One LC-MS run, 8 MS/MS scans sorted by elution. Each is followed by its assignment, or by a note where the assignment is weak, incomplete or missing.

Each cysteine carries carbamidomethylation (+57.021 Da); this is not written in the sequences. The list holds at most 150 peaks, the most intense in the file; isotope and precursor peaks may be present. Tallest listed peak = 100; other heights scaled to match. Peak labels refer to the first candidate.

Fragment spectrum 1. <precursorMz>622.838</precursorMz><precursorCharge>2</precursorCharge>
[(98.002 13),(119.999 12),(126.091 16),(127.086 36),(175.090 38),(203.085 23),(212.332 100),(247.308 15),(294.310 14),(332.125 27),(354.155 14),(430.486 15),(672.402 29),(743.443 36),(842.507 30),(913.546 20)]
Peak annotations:
immonium K(ac)-17	126.091
a2	175.090
b2	203.085
b3	332.125
y6	672.402
y7	743.443
y8	842.507
y9	913.546
Shortlist:
1) AMEAVAAQGK[+42.0106]VK [80%]
2) AMEAVAAQGKVK[+42.0106] [10%]
The peaks do not settle the modification site.

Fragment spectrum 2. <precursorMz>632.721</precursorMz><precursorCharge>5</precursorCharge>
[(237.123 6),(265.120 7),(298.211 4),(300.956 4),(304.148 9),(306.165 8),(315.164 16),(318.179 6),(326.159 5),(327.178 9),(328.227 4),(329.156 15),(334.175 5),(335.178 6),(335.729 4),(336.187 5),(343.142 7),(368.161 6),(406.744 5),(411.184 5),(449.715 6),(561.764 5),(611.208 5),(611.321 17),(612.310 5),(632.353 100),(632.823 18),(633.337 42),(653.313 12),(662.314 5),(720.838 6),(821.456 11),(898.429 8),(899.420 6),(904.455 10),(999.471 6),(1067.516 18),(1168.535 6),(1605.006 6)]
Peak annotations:
y5^2+	304.148
y8^2+	449.715
b12-18^2+	653.313
b12^2+	662.314
y13^2+	720.838
y8	898.429
y9	999.471
Shortlist:
1) ALSDHHVYLEGTLLK[+42.0106]PNMVTPGHACTQK [60%]

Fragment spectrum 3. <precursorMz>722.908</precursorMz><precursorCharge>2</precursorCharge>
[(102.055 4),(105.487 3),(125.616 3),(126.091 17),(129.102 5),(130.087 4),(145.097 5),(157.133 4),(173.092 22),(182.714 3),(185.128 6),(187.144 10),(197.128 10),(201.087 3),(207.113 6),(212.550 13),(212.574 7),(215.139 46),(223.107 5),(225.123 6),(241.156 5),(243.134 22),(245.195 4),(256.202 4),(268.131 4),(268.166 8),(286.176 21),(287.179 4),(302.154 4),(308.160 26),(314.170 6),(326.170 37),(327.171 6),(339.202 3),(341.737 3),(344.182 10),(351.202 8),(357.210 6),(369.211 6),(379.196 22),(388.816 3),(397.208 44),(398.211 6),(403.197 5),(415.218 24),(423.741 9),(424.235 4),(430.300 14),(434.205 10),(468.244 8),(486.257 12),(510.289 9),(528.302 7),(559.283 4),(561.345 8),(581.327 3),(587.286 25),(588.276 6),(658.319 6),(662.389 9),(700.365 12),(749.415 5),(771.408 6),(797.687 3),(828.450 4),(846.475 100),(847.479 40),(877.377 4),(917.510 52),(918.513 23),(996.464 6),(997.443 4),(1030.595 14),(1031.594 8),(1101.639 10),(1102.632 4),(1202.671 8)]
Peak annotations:
a1	102.055
immonium K(ac)-17	126.091
y1-18	129.102
y1-17	130.087
internal TA-28	145.097
internal AL-28	157.133
internal TA	173.092
internal AL	185.128
a2	215.139
b2-18	225.123
b2	243.134
internal ITA-18	268.166
internal ITA	286.176
internal ITA iso1	287.179
internal MK[+42.0106]	302.154
b3-18	326.170
b3-18 iso1	327.171
b3	344.182
internal TALA	357.210
internal LAPS	369.211
b4-18	397.208
b4-18 iso1	398.211
internal TMK[+42.0106]	403.197
b4	415.218
y7^2+	423.741
y3	430.300
b5-18	510.289
b5	528.302
y4	561.345
b6-18	581.327
internal PSTMK[+42.0106]	587.286
y5	662.389
internal PSTMK[+42.0106]I	700.365
y6	749.415
y7	846.475
y7 iso1	847.479
y8	917.510
y8 iso1	918.513
y9	1030.595
y9 iso1	1031.594
y10	1101.639
y11	1202.671
Shortlist:
1) EITALAPSTMK[+42.0106]IK [99%]
Bonds covered: 9 of 12

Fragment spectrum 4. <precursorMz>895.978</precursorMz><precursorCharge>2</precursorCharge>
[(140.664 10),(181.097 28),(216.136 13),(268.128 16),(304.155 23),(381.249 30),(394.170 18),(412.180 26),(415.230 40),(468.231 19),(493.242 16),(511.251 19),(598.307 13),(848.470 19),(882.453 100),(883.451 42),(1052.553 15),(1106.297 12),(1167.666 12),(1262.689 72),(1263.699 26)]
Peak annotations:
internal PIK[+42.0106]	381.249
b5-18	412.180
y4	415.230
internal PPCI	468.231
b6-18	511.251
y8	882.453
y8 iso1	883.451
y9	1052.553
y11	1262.689
y11 iso1	1263.699
Shortlist:
1) SGSPTVPIK[+42.0106]PPCIPNGK [90%]
Bonds covered: 4 of 16

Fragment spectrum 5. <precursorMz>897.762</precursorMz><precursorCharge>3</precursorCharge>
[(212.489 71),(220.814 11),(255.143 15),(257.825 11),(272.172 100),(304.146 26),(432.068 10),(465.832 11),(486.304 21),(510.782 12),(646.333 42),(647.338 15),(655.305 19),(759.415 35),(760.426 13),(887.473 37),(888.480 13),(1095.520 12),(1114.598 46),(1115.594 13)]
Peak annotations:
y2-17	255.143
y2	272.172
y4	486.304
y5	646.333
y5 iso1	647.338
b5	655.305
y6	759.415
y7	887.473
y7 iso1	888.480
y9	1114.598
y9 iso1	1115.594
Shortlist:
1) KYEFSPQTLCCYGK[+42.0106]QLCTIPR [90%]
Bonds covered: 7 of 20

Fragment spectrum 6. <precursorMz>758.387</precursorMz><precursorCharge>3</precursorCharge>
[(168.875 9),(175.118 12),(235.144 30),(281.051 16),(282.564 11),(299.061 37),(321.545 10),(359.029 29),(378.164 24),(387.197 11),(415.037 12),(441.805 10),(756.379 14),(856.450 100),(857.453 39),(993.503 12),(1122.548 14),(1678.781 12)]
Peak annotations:
y1	175.118
a2	235.144
b3	378.164
y13^2+	756.379
y8	856.450
y8 iso1	857.453
y9	993.503
y10	1122.548
Shortlist:
1) VYDLTK[+42.0106]FLEEHPGGEEVLR [90%]
Bonds covered: 6 of 18

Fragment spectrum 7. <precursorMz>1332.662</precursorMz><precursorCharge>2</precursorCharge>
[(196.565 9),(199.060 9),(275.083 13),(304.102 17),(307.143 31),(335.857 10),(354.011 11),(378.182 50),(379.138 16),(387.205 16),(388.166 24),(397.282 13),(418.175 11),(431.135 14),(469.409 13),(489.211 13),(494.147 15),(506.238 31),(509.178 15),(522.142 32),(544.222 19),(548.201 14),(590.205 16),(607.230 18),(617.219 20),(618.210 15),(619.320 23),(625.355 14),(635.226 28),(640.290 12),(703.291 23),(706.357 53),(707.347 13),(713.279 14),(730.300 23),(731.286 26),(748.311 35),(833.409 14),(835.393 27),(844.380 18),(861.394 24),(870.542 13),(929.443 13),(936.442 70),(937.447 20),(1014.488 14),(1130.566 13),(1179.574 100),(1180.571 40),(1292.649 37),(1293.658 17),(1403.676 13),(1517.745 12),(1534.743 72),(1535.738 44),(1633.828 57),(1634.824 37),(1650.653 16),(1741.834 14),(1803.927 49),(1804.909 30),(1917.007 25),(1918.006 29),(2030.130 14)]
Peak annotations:
y2	307.143
y3	378.182
internal CLL	387.205
internal NCL	388.166
internal LLK[+42.0106]	397.282
y4-17	489.211
a4	494.147
y4	506.238
b4	522.142
a5	607.230
b5-18	617.219
y5	619.320
b5	635.226
y6	706.357
b6-18	730.300
b6-17	731.286
b6	748.311
y7	835.393
b7	861.394
y8	936.442
y8 iso1	937.447
b9	1130.566
y11	1179.574
y11 iso1	1180.571
y12	1292.649
y12 iso1	1293.658
y13-17	1403.676
y14	1534.743
y14 iso1	1535.738
y15	1633.828
y15 iso1	1634.824
y16	1803.927
y17	1917.007
y17 iso1	1918.006
Shortlist:
1) SCNCLLLK[+42.0106]VNQIGSVTESLQACK [99%]
Bonds covered: 15 of 22

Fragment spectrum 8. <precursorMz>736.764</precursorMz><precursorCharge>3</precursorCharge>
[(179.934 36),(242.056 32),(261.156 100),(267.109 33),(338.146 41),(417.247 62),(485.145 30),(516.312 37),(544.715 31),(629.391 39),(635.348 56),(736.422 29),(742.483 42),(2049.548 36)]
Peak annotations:
y2	261.156
b2	267.109
b3	338.146
y4	417.247
y5	516.312
y6	629.391
b6	635.348
y7	742.483
Shortlist:
1) EHALLAYTLGVK[+42.0106]QLIVGVNK [90%]
Bonds covered: 8 of 19

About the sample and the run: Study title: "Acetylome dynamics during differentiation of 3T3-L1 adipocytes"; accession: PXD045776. The sample originates from Mus musculus. Experimental condition: strain: 3T3-L1; material: differentiating adipocyte cells; extract: acetyl-lysine peptide immunoaffinity enrichment. Peptides were produced with trypsin as the protease. The mass spectrometer used for acquisition was Q Exactive HF.